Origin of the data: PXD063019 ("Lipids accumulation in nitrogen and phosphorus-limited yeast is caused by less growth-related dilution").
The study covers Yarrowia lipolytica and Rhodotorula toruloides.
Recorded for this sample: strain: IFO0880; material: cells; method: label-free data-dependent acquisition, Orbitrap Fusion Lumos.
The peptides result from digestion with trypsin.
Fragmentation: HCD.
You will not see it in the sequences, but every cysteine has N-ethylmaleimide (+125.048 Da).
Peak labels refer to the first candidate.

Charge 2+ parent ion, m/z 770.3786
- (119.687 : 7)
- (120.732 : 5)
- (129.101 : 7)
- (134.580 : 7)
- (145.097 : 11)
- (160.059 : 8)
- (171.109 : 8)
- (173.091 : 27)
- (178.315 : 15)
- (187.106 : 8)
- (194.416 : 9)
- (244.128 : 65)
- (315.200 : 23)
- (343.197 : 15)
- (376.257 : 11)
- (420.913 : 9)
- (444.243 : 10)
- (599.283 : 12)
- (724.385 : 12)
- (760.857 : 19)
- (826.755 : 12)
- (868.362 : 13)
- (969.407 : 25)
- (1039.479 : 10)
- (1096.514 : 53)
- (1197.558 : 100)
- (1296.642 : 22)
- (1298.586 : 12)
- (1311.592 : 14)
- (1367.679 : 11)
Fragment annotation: {"724.385": "y(6)", "1039.479": "y(9) +DEA", "1096.514": "y(10) +G", "1197.558": "y(11) +T", "599.283": "y(11)^2+", "1296.642": "y(12) +V", "1367.679": "y(13) +A", "173.091": "b(2) +TA", "244.128": "b(3) +A", "343.197": "b(4) +V", "444.243": "b(5) +T", "129.101": "y(1)-18", "145.097": "a(2)", "315.200": "a(4)"}
Call: TAAVTGDEATLAEYK (90%)
PTMs: none | Precursor error: -2.4 ppm | Share of listed intensity explained: 68% | Bond coverage: 6 of 14 | Measured neutral mass: 1538.743 Da